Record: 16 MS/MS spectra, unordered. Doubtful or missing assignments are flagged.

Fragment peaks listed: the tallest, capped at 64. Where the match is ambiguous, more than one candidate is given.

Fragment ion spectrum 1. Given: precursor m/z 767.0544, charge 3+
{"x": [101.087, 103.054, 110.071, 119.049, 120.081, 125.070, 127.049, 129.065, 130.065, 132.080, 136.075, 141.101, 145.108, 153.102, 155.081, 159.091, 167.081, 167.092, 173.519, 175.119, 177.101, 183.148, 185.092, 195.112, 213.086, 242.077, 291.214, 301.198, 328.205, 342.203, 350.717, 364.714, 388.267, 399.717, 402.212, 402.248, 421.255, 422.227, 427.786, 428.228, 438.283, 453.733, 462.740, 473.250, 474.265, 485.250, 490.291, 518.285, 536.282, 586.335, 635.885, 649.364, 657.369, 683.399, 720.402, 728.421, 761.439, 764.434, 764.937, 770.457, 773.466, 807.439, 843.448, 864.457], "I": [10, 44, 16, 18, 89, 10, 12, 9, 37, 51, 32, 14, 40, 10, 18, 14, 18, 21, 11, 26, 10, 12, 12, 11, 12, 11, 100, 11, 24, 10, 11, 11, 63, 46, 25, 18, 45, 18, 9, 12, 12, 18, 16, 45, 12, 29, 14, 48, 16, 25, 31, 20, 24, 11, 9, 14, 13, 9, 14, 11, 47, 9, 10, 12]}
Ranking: {"(+144.10)-MK(+114.03)PLDGSALYTGSALDFVR": "90%"}
PTMs: an iTRAQ 4-plex tag on the N-terminus and glutarylation on K2
Chemical formula: C100[13C]3H163N24[15N]O32S
Monoisotopic mass: 2298.1688 Da
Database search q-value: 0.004
Protein's organism: Homo sapiens
Measured neutral mass: 2298.141 Da
Peak identities: 120.081 [F immonium], 136.075 [Y immonium], 145.108 [cleaved tag], 175.119 [y1], 364.714 [b4 2+], 421.255 [y3], 422.227 [b5 2+], 485.250 [b7-H2O 2+], 518.285 [b2], 536.282 [y4], 649.364 [y5], 720.402 [y6], 728.421 [b4], 807.439 [y7], 843.448 [b5], 864.457 [y8]

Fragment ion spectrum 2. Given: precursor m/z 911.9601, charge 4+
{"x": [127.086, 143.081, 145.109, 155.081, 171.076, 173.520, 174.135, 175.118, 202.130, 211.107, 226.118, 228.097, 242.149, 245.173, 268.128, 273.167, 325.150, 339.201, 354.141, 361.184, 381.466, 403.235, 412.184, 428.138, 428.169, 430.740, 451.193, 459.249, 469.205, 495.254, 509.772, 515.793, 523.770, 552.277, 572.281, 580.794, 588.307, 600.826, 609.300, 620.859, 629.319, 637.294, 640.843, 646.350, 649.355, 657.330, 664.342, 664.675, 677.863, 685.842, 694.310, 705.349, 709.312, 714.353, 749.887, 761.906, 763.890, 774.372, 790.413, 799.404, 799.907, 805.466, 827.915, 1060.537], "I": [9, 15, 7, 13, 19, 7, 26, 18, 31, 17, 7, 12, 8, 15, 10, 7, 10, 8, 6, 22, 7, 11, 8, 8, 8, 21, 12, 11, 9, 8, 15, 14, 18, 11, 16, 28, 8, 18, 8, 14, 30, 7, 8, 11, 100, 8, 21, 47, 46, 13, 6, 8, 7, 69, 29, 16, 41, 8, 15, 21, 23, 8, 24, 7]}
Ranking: no confident match
Measured neutral mass: 3643.811 Da

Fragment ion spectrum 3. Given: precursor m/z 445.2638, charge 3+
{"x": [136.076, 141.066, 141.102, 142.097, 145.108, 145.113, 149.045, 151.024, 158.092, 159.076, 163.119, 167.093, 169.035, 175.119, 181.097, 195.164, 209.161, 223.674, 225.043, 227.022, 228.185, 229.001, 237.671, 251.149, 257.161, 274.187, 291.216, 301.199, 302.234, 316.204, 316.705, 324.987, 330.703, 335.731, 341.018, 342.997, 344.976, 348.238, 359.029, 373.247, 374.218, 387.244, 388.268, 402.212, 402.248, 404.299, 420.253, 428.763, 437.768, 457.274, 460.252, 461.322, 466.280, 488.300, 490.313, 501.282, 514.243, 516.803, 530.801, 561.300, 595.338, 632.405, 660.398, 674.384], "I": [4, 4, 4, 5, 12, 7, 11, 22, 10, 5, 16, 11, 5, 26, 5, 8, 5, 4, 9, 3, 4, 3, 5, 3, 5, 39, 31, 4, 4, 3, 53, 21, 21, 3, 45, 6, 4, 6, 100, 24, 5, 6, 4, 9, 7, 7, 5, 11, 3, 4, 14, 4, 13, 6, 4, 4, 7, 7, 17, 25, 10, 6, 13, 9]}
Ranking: {"(+144.10)-K(+144.10)GE(+57.02)ITGEVR": "35%", "(+144.10)-K(+144.10)GE(+57.02)LTGEVR": "35%"}
These differ only by I and L, which have the same mass.
Measured neutral mass: 1332.770 Da
Peak identities for the first candidate: 158.092 [y1-NH3], 175.119 [y1], 209.161 [b1 2+], 237.671 [b2 2+], 257.161 [y2-NH3], 274.187 [y2], 330.703 [b3 2+], 387.244 [b4 2+], 428.763 [b5-H2O 2+], 437.768 [b5 2+], 457.274 [b6-H2O 2+], 460.252 [y4], 466.280 [b6 2+], 530.801 [b7 2+], 561.300 [y5], 632.405 [a3], 660.398 [b3], 674.384 [y6]

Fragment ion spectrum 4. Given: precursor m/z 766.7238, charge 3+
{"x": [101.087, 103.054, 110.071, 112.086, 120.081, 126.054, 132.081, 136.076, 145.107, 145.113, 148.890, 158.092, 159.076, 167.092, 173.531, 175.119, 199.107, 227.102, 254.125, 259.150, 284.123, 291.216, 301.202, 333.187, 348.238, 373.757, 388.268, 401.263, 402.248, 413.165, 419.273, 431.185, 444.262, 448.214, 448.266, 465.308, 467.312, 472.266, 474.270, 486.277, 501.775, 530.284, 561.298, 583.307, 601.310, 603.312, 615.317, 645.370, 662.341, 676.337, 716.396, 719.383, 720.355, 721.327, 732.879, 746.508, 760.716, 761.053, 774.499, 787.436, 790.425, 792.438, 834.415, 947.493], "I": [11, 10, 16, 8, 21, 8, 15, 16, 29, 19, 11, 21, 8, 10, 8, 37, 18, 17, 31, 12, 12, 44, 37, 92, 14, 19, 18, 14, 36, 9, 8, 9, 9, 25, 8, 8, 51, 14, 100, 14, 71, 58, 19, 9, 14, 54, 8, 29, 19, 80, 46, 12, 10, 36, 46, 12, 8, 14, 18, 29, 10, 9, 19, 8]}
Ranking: {"(+144.10)-NLNEK(+144.10)DYE(+57.02)LLC(+57.02)LDGTR": "70%"}
Measured neutral mass: 2297.150 Da
Peak identities: 112.086 [R-NH3 immonium], 136.076 [Y immonium], 145.107 [cleaved tag], 158.092 [y1-NH3], 175.119 [y1], 259.150 [b1], 333.187 [y3], 431.185 [y4-NH3], 444.262 [b5 2+], 448.214 [y4], 486.277 [b3], 501.775 [b6 2+], 561.298 [y5], 583.307 [b7 2+], 615.317 [b4], 676.337 [b8 2+], 721.327 [y6], 732.879 [b9 2+], 760.716 [precursor-H2O 3+], 761.053 [precursor-NH3 3+], 834.415 [y7], 947.493 [y8]

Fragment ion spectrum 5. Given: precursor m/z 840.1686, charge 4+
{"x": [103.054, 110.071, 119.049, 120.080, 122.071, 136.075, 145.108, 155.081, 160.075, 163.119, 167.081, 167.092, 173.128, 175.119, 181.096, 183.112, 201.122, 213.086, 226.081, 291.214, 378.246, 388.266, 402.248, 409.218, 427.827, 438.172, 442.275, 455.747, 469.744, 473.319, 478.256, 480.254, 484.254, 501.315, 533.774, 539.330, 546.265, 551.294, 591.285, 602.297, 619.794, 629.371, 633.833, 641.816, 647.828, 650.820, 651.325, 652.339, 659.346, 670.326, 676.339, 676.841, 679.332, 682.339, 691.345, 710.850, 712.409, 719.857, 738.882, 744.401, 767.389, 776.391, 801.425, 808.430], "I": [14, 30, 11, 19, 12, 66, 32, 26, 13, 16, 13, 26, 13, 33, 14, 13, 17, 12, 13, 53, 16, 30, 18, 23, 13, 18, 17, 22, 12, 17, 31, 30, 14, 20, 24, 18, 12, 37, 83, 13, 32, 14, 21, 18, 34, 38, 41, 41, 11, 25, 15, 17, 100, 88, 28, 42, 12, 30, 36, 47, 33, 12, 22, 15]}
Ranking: {"(+144.10)-LSGVQDGHQDISLLYTEPGAGQTH(+57.02)TAASFR": "50%", "(+144.10)-LSGVQDGHQDISLLYTE(+57.02)PGAGQTHTAASFR": "15%", "(+144.10)-LSGVQDGHQD(+57.02)ISLLYTEPGAGQTHTAASFR": "5%"}
The site of the modification is ambiguous.
Measured neutral mass: 3356.645 Da
Peak identities for the first candidate: 110.071 [H immonium], 120.080 [F immonium], 136.075 [Y immonium], 145.108 [cleaved tag], 155.081 [int. PG], 173.128 [int. IS-CO], 175.119 [y1], 183.112 [int. IS-H2O], 201.122 [int. IS], 402.248 [b3], 409.218 [y3], 438.172 [int. QDGH], 469.744 [b8 2+], 473.319 [a4], 480.254 [y4], 501.315 [b4], 533.774 [b9 2+], 551.294 [y5], 591.285 [b10 2+], 602.297 [y11 2+], 629.371 [b5], 647.828 [b11 2+], 652.339 [y6], 670.326 [y13-H2O 2+], 679.332 [y13 2+], 682.339 [b12-H2O 2+], 691.345 [b12 2+], 738.882 [b13-H2O 2+], 744.401 [b6], 801.425 [b7]

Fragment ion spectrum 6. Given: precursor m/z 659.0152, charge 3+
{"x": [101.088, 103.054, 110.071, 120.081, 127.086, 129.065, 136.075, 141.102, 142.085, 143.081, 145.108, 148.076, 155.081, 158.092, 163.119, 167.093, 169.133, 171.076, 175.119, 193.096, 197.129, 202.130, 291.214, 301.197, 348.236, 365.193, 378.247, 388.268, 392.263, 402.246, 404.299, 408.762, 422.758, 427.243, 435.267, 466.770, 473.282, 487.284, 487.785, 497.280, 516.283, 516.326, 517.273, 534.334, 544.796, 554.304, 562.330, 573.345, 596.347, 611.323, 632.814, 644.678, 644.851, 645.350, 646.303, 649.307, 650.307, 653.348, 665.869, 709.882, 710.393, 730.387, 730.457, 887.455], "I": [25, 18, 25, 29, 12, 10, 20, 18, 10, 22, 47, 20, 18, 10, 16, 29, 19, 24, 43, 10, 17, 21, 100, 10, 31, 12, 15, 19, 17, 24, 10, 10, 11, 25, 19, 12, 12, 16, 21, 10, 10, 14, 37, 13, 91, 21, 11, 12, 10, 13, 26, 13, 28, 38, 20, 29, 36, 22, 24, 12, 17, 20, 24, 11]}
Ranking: {"(+144.10)-LQE(+57.02)K(+144.10)EDLQELNDR": "65%", "(+144.10)-LQEK(+144.10)E(+57.02)DLQELNDR": "5%"}
The site of the modification is ambiguous.
Measured neutral mass: 1974.024 Da
Peak identities for the first candidate: 145.108 [cleaved tag], 158.092 [y1-NH3], 175.119 [y1], 422.758 [b4 2+], 487.284 [b5 2+], 517.273 [y4], 544.796 [b6 2+], 554.304 [b3-H2O], 653.348 [precursor-NH3 3+], 887.455 [y7]

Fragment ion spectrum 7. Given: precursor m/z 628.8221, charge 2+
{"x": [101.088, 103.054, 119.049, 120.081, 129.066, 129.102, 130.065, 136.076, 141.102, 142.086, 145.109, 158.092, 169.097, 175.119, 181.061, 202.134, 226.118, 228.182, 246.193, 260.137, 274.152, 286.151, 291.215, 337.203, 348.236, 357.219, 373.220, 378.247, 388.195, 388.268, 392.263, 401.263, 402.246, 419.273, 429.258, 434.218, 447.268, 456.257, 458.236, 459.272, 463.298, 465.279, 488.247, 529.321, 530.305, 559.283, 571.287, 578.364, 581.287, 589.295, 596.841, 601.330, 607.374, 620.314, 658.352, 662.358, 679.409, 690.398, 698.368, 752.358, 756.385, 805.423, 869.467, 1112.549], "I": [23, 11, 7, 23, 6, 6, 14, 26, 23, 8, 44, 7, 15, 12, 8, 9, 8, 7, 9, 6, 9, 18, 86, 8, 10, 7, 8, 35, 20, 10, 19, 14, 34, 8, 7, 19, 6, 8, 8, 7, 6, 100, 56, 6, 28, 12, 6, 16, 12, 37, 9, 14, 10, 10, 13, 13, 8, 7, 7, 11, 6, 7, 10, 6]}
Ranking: {"(+144.10)-GYSFVTTAE(-18.01)R": "85%"}
PTMs: an iTRAQ 4-plex tag on the N-terminus and dehydration on E9
Chemical formula: C54[13C]3H85N14[15N]O17
Monoisotopic mass: 1255.6319 Da
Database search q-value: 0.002
Measured neutral mass: 1255.630 Da
Peak identities: 120.081 [F immonium], 136.076 [Y immonium], 145.109 [cleaved tag], 158.092 [y1-NH3], 175.119 [y1], 202.134 [b1], 286.151 [y2], 337.203 [a2], 434.218 [b3-H2O], 458.236 [y4], 559.283 [y5], 581.287 [b4-H2O], 620.314 [precursor-NH3 2+], 658.352 [y6], 698.368 [b5], 805.423 [y7]

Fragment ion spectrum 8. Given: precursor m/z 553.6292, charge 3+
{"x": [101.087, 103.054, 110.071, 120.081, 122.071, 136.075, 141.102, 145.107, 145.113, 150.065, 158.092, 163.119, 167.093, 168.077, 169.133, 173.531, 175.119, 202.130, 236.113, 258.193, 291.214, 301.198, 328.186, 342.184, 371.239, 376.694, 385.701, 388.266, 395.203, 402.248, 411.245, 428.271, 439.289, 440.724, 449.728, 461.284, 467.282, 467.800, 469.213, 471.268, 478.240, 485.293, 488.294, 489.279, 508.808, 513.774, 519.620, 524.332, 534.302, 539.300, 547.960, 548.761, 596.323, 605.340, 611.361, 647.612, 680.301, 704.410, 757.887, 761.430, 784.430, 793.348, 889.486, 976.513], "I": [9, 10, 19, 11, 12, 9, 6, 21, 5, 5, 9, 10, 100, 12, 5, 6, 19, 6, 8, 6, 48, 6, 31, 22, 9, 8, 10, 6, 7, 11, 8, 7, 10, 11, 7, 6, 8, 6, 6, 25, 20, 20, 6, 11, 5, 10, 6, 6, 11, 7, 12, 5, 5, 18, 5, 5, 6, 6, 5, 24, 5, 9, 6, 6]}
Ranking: {"(+144.10)-LSGSH(+57.02)SQGVAYPVR": "90%"}
PTMs: an iTRAQ 4-plex tag on the N-terminus and carbamidomethylation on H5
Chemical formula: C69[13C]3H115N22[15N]O22
Monoisotopic mass: 1657.8658 Da
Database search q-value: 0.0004
Protein's organism: Homo sapiens
Measured neutral mass: 1657.866 Da
Peak identities: 110.071 [H immonium], 136.075 [Y immonium], 145.107 [cleaved tag], 158.092 [y1-NH3], 175.119 [y1], 258.193 [b1], 342.184 [b5 2+], 371.239 [y3], 376.694 [b6-H2O 2+], 385.701 [b6 2+], 402.248 [b3], 440.724 [b7-H2O 2+], 449.728 [b7 2+], 461.284 [a4], 471.268 [b4-H2O], 478.240 [b8 2+], 489.279 [b4], 534.302 [y4], 547.960 [precursor-NH3 3+], 605.340 [y5], 704.410 [y6], 761.430 [y7], 889.486 [y8], 976.513 [y9]

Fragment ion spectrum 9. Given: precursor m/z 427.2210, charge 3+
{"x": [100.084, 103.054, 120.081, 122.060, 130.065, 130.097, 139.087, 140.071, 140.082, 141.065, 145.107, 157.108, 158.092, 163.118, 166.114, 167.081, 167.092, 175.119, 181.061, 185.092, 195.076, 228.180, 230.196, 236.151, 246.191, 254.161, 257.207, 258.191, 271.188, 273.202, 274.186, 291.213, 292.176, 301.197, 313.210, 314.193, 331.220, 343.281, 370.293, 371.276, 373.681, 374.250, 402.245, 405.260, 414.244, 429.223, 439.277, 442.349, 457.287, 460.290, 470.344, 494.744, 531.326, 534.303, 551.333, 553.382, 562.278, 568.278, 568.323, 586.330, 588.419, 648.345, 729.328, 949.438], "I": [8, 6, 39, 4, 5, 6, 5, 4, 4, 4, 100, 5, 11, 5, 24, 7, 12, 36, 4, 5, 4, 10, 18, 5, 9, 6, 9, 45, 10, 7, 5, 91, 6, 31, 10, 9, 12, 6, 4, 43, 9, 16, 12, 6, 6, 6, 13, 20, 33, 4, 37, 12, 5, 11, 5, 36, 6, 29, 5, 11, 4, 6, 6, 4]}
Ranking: {"(+144.10)-FLENE(+57.02)DRR": "70%", "(+144.10)-FLENED(+57.02)RR": "5%"}
The site of the modification is ambiguous.
Measured neutral mass: 1278.641 Da
Peak identities for the first candidate: 120.081 [F immonium], 157.108 [y1-H2O], 158.092 [y1-NH3], 166.114 [y2 2+], 175.119 [y1], 292.176 [b1], 313.210 [y2-H2O], 314.193 [y2-NH3], 331.220 [y2], 373.681 [y5 2+], 405.260 [b2], 429.223 [y3-NH3], 494.744 [y7 2+], 534.303 [b3], 648.345 [b4], 729.328 [y5-NH3], 949.438 [b6]

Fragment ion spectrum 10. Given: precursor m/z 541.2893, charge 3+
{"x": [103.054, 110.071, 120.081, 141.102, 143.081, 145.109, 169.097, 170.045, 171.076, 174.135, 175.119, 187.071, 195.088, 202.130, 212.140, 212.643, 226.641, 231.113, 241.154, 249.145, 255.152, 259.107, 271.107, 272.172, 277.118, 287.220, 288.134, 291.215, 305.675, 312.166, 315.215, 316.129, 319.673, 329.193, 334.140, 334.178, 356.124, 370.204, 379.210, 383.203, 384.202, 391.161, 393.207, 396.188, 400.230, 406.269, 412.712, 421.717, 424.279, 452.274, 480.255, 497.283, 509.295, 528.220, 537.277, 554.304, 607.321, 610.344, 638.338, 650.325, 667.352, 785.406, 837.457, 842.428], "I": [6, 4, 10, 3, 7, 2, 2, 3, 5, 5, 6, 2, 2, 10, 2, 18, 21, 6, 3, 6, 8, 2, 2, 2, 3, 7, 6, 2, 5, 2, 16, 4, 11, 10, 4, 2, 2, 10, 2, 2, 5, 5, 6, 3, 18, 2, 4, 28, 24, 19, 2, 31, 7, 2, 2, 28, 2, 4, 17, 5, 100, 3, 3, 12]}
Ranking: {"(+144.10)-GLHGEFGLP(+15.99)GPAGPR": "90%"}
PTMs: an iTRAQ 4-plex tag on the N-terminus and oxidation on P9
Chemical formula: C70[13C]3H112N21[15N]O20
Monoisotopic mass: 1620.8494 Da
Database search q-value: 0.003
Protein's organism: Homo sapiens
Measured neutral mass: 1620.846 Da
Peak identities: 110.071 [H immonium], 120.081 [F immonium], 141.102 [int. PA-CO], 143.081 [int. P(+15.99)G-CO], 145.109 [cleaved tag], 169.097 [int. PA], 171.076 [int. P(+15.99)G], 174.135 [a1], 175.119 [y1], 187.071 [int. GE], 195.088 [int. HG], 202.130 [b1], 226.641 [b3 2+], 249.145 [y5 2+], 255.152 [b4 2+], 259.107 [int. EF-H2O], 272.172 [y2], 277.118 [int. EF], 287.220 [a2], 312.166 [y3-NH3], 315.215 [b2], 316.129 [int. GEF-H2O], 319.673 [b5 2+], 329.193 [y3], 334.140 [int. GEF], 334.178 [y7 2+], 383.203 [y4-NH3], 384.202 [b6-H2O 2+], 391.161 [int. GEFG], 393.207 [b6 2+], 396.188 [int. P(+15.99)GPAG], 400.230 [y4], 412.712 [b7-H2O 2+], 421.717 [b7 2+], 424.279 [a3], 452.274 [b3], 480.255 [y5-NH3], 497.283 [y5], 509.295 [b4], 537.277 [y6-NH3], 554.304 [y6], 610.344 [a5], 638.338 [b5], 650.325 [y7-NH3], 667.352 [y7], 785.406 [b6], 837.457 [y9], 842.428 [b7]

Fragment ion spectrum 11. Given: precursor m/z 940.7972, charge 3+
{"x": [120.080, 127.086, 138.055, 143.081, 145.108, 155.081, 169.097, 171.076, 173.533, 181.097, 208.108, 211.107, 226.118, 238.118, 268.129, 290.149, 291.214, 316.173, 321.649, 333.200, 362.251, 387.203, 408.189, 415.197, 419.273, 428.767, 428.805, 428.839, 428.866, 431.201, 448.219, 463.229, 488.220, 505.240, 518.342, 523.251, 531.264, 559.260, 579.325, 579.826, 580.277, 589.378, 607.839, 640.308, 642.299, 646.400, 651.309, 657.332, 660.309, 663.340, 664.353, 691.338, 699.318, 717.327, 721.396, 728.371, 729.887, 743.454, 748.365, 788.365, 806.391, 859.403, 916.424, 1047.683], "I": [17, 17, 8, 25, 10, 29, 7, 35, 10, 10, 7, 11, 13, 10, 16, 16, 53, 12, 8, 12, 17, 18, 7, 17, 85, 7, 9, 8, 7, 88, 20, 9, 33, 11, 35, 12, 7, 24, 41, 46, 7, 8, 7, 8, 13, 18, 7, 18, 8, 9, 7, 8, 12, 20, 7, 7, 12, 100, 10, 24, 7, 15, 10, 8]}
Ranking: {"(+144.10)-GGFAQGGHSQGHVVPGGGLEGGGVASQDR via the M+1 peak": "40%"}
Measured neutral mass: 2819.370 Da (M+1 peak)
Peak identities: 120.080 [F immonium], 145.108 [cleaved tag], 290.149 [y2], 415.197 [y9-NH3 2+], 463.229 [b9-H2O 2+], 488.220 [y10 2+], 505.240 [y4], 657.332 [y6-H2O], 728.371 [y16 2+]

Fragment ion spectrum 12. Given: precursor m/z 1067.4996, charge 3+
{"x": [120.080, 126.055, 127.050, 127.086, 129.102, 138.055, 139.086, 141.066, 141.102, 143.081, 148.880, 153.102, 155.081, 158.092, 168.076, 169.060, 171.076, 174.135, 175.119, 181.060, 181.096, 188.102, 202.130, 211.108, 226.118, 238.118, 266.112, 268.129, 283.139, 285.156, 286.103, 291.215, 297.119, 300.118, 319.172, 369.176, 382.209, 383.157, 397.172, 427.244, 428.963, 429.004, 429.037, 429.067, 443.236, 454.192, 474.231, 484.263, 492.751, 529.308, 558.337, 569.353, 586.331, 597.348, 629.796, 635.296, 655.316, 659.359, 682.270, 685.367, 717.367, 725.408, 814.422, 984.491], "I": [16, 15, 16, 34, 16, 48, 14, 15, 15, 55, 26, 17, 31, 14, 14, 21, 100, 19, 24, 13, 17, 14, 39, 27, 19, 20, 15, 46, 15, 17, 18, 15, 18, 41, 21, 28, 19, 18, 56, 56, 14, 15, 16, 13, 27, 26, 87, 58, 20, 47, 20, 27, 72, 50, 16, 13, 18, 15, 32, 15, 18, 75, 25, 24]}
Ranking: {"(+144.10)-GPQGLQGQQGGAGPTGPP(+15.99)GEP(+15.99)GDP(+15.99)GPMGPIGSR": "35%"}
Measured neutral mass: 3199.477 Da
Peak identities: 158.092 [y1-NH3], 174.135 [a1], 175.119 [y1], 202.130 [b1], 226.118 [int. AGP], 268.129 [int. GPP(+15.99)], 283.139 [int. PQG], 285.156 [y6-NH3 2+], 286.103 [int. P(+15.99)GD], 300.118 [int. P(+15.99)GE], 319.172 [y3], 369.176 [int. TGPP(+15.99)], 383.157 [int. DP(+15.99)GP], 397.172 [int. PP(+15.99)GE], 427.244 [b3], 484.263 [b4], 492.751 [y10 2+], 529.308 [y5], 569.353 [a5], 586.331 [y6], 597.348 [b5], 635.296 [y13 2+], 717.367 [y7], 725.408 [b6], 814.422 [y8], 984.491 [y10]

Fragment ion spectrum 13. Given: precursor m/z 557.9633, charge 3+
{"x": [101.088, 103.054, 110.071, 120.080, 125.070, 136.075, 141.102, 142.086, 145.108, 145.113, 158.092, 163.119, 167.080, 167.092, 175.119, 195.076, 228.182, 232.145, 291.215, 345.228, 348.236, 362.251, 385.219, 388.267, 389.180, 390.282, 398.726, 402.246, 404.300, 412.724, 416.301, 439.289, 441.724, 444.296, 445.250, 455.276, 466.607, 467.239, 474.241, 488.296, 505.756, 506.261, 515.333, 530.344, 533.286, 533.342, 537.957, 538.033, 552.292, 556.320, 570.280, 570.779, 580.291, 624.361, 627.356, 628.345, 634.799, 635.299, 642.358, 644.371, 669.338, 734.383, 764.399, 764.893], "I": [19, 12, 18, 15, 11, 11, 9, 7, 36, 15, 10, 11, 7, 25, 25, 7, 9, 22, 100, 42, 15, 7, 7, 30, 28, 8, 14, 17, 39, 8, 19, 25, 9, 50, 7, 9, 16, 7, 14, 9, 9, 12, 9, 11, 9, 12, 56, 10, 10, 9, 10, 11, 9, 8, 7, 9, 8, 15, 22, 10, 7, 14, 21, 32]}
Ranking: {"(+144.10)-EDK(+144.10)YE(+57.02)EEIK(+144.10)": "70%"}
Measured neutral mass: 1670.868 Da
Peak identities: 136.075 [Y immonium], 291.215 [y1], 389.180 [b2], 404.300 [y2], 412.724 [b4 2+], 505.756 [b5 2+], 506.261 [y6 2+], 515.333 [y3-H2O], 533.342 [y3], 552.292 [precursor-NH3 3+], 570.280 [b6 2+], 570.779 [b6 2+ M+1], 634.799 [b7 2+], 642.358 [y7 2+], 644.371 [y4-H2O]

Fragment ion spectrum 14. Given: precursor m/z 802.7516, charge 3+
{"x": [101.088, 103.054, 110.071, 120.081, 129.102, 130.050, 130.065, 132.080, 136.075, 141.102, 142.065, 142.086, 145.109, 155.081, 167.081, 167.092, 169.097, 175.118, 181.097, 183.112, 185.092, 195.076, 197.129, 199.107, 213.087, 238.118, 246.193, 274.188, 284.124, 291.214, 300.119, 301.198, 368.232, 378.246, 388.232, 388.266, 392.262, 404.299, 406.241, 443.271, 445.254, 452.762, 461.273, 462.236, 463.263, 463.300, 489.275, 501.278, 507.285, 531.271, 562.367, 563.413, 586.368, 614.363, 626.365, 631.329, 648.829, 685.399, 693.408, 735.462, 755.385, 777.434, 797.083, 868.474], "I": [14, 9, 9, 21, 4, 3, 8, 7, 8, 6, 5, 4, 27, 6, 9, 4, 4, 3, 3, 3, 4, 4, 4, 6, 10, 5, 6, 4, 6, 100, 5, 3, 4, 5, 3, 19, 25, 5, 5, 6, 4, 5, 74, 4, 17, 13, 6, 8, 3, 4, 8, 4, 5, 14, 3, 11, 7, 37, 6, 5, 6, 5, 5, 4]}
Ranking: {"(+144.10)-MGPTE(-18.01)LLIEMEDWK(+144.10)GDK(+144.10)": "85%"}
PTMs: an iTRAQ 4-plex tag on the N-terminus, dehydration on E5, an iTRAQ 4-plex tag on K14 and an iTRAQ 4-plex tag on K17
Chemical formula: C99[13C]9H172N23[15N]3O31S2
Monoisotopic mass: 2405.2336 Da
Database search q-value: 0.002
Protein's organism: Homo sapiens
Measured neutral mass: 2405.233 Da
Peak identities: 145.109 [cleaved tag], 274.188 [y1-NH3], 291.214 [y1], 368.232 [y4 2+], 388.232 [y2-H2O], 406.241 [y2], 445.254 [y3-H2O], 452.762 [y5-NH3 2+], 461.273 [y5 2+], 463.263 [y3], 531.271 [b4], 631.329 [int. DWK(+144.10)G], 648.829 [y8 2+], 735.462 [y4], 755.385 [b6], 797.083 [precursor-NH3 3+], 868.474 [b7]

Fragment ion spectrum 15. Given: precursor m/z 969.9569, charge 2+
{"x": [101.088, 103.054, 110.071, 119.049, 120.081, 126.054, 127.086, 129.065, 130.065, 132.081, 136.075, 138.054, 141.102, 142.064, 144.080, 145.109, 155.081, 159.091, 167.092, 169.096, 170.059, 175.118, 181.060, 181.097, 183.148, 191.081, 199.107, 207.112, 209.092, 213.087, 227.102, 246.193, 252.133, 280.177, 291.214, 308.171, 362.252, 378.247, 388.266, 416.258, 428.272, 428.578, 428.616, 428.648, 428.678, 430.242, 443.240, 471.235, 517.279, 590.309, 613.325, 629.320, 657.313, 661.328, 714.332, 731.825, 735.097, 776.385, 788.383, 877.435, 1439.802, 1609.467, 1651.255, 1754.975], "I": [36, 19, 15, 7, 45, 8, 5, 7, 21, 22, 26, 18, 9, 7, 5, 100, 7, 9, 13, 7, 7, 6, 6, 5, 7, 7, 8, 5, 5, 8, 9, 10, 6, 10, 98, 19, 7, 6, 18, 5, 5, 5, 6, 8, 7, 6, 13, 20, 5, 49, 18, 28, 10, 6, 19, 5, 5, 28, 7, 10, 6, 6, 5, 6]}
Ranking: {"(+144.10)-YYWGGQYTWD(-18.01)MAK(+144.10)": "85%"}
PTMs: an iTRAQ 4-plex tag on the N-terminus, dehydration on D10 and an iTRAQ 4-plex tag on K13
Chemical formula: C88[13C]6H123N19[15N]2O22S
Monoisotopic mass: 1937.9014 Da
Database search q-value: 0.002
Protein's organism: Homo sapiens
Measured neutral mass: 1937.899 Da
Peak identities: 136.075 [Y immonium], 145.109 [cleaved tag], 159.091 [W immonium], 280.177 [a1], 291.214 [y1], 308.171 [b1], 362.252 [y2], 443.240 [a2], 471.235 [b2], 590.309 [y4], 629.320 [a3], 657.313 [b3], 714.332 [b4], 776.385 [y5], 877.435 [y6]

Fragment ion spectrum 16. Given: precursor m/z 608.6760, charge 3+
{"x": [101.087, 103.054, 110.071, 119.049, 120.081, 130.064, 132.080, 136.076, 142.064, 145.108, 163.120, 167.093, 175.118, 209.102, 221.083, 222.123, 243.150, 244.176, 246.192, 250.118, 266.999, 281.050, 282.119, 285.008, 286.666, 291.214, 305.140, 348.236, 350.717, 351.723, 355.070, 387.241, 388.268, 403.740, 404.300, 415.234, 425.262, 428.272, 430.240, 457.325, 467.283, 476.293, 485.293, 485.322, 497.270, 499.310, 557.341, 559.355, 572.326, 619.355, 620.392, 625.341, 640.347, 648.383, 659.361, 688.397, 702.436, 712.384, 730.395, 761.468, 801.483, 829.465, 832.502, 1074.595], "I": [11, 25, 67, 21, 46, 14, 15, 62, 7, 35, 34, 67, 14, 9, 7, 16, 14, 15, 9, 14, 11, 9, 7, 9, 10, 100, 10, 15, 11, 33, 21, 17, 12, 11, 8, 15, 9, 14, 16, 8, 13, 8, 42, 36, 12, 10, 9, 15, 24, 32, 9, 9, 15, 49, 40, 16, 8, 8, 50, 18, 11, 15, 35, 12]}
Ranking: {"(+144.10)-VIQYLAYVASSH(+57.02)K(+144.10)": "90%"}
PTMs: an iTRAQ 4-plex tag on the N-terminus, carbamidomethylation on H12 and an iTRAQ 4-plex tag on K13
Chemical formula: C79[13C]6H134N20[15N]2O22
Monoisotopic mass: 1823.0185 Da
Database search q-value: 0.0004
Protein's organism: Homo sapiens
Measured neutral mass: 1823.006 Da
Peak identities: 110.071 [H immonium], 136.076 [Y immonium], 145.108 [cleaved tag], 243.150 [y2 2+], 244.176 [b1], 282.119 [int. SH(+57.02)], 286.666 [y3 2+], 291.214 [y1], 415.234 [y6 2+], 457.325 [a3], 467.283 [y2-H2O], 485.293 [y2], 485.322 [b3], 572.326 [y3], 648.383 [b4], 659.361 [y4], 712.384 [y5-H2O], 730.395 [y5], 761.468 [b5], 829.465 [y6], 832.502 [b6]

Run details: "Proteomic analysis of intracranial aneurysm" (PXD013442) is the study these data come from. The sample was sourced from Homo sapiens. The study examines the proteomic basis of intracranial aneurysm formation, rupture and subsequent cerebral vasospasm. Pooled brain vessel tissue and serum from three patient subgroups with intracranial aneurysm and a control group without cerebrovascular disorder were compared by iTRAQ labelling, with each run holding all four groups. The sample: material: brain vessel tissue; groups in itraq mix: control and three intracranial aneurysm subgroups (pooled). Protease for the digest: trypsin. Acquisition: HCD on LTQ Orbitrap.